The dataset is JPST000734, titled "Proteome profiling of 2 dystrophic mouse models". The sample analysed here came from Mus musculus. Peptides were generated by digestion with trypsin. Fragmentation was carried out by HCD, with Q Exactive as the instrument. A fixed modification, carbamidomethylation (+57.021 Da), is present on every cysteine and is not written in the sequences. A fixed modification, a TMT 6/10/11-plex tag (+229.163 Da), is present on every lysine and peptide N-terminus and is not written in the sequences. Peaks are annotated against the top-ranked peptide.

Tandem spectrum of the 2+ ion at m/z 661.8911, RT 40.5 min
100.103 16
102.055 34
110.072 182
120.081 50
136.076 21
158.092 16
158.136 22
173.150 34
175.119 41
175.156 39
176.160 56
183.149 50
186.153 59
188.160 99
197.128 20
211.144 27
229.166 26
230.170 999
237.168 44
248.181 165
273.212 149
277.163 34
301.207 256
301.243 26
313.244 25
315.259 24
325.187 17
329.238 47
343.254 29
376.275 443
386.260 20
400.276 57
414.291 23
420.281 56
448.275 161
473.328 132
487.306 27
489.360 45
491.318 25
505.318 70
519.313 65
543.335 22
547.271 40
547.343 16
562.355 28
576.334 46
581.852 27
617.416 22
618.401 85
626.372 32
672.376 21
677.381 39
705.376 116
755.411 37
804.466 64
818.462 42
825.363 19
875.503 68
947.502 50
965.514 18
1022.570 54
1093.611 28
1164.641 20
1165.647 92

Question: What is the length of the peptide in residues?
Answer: 8 residues long.

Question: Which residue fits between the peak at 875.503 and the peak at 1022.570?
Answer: A residue mass of 147.068, that of phenylalanine (F), matches the observed gap of 147.067.

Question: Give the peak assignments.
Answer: 376.275: y1+ +K | 505.318: y2+ +E | 618.401: y3+ +L | 804.466: y5+ +GE | 875.503: y6+ +A | 1022.570: y7+ +F | 301.207: b1+ +A | 448.275: b2+ +F | 519.313: b3+ +A | 576.334: b4+ +G | 705.376: b5+ +E | 818.462: b6+ +L | 947.502: b7+ +E | 487.306: y2-H2O+ | 273.212: a1+ | 420.281: a2+ | 491.318: a3+ | 677.381: a5+ | 102.055: immonium E | 120.081: immonium F | 230.170: whole tag

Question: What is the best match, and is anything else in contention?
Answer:
#1 AFAGELEK | 0.99

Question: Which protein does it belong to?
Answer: Guanine nucleotide exchange protein SMCR8 (Smcr8, Q3UMB5), residues 190 to 197.

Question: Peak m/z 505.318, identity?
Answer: The peak at m/z 505.318 is assigned to y2+, which represents the last 2 residues (EK), charge 1+.

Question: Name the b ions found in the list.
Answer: b1, b2, b3, b4, b5, b6 and b7.

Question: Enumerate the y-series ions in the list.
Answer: y1, y2, y3, y5, y6 and y7.